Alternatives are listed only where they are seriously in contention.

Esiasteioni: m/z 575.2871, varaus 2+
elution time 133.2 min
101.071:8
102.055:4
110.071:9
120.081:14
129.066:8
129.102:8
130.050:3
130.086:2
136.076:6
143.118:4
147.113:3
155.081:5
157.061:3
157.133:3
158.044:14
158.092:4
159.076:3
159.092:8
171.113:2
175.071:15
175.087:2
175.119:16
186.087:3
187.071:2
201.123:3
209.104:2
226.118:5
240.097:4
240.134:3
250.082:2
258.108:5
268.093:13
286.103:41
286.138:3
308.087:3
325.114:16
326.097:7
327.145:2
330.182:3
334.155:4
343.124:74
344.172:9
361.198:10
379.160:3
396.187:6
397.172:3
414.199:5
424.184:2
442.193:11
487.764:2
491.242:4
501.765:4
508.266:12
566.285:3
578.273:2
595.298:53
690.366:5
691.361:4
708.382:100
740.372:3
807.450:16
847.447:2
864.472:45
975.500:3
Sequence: (+27.99)-EQGVLSFWR
Certainty: 90%
Molecular formula: C53H76N14O15; Monoisotopic mass: 1148.5615 Da; Precursor error: -1.6 ppm; Intensity explained: 81%; Bonds covered: 8 of 8; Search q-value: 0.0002; Taxon: Mus musculus; Residues whose order the peaks leave open: none
Fragment ions:
y1 +R 175.119
y2 +W 361.198
y3 +F 508.266
y4 +S 595.298
y5 +L 708.382
y6 +V 807.450
y7 +G 864.472
b1 +(+27.99)-E 158.044
b2 +Q 286.103
b3 +G 343.124
b4 +V 442.193
y1-17 158.092
y2-17 344.172
y3-17 491.242
y4-17 578.273
y5-18 690.366
y5-17 691.361
y7-17 847.447
y8-17 975.500
y8-18^2+ 487.764
b2-18 268.093
b3-18 325.114
b3-17 326.097
b4-18 424.184
a1 130.050
a2 258.108
a4 414.199
p-18^2+ 566.285
int QG 186.087
int LS 201.123
int FW 334.155
imm Q 101.071
imm E 102.055
imm F 120.081
imm W 159.092

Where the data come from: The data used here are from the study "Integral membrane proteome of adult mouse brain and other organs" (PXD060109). Sample from Mus musculus. Experimental condition: genotype: wild type; material: spleen; extract: integral membrane fraction (carbonate-extracted); time: adult. Peptides were generated by digestion with trypsin.